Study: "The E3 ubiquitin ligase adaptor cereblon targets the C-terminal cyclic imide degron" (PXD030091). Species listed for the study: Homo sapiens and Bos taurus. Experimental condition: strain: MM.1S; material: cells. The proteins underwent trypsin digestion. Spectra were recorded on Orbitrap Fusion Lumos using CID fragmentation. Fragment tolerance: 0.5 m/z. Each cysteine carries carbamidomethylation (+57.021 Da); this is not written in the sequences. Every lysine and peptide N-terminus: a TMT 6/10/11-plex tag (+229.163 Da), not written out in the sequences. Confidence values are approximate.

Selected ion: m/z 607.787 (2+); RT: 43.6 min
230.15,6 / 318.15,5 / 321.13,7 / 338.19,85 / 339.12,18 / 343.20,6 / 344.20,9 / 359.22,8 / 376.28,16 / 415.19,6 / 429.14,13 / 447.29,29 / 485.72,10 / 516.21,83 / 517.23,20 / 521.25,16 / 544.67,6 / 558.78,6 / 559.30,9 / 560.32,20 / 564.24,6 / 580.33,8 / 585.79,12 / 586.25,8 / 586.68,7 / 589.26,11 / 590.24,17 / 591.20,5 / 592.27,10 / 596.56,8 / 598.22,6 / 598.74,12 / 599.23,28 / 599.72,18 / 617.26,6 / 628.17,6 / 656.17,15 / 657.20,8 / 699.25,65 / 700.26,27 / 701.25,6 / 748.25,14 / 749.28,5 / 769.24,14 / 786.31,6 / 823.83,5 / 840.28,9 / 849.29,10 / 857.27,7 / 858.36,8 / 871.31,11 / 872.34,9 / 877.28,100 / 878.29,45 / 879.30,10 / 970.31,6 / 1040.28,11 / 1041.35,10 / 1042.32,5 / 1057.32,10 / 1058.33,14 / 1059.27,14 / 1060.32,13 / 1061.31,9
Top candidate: NGDTMEYR (almost certain)
PTMs: only the fixed ones; Bonds covered: 6 of 7; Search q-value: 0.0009; Neutral mass: 1213.559 Da; Order not fixed by the main ion series: G2-D3
Peak identities: y2+ 338.19, y4+ 598.22, y5+ 699.25, y7+ 871.31, b1+ 344.20, b3+ 516.21, b4+ 617.26, b5+ 748.25, b6+ 877.28, b7+ 1040.28, y2-NH3+ 321.13, y4-H2O+ 580.33, precursor-H2O++ 598.74, b3+ M+1 517.23, y5+ M+1 700.26, b5+ M+1 749.28, b6+ M+1 878.29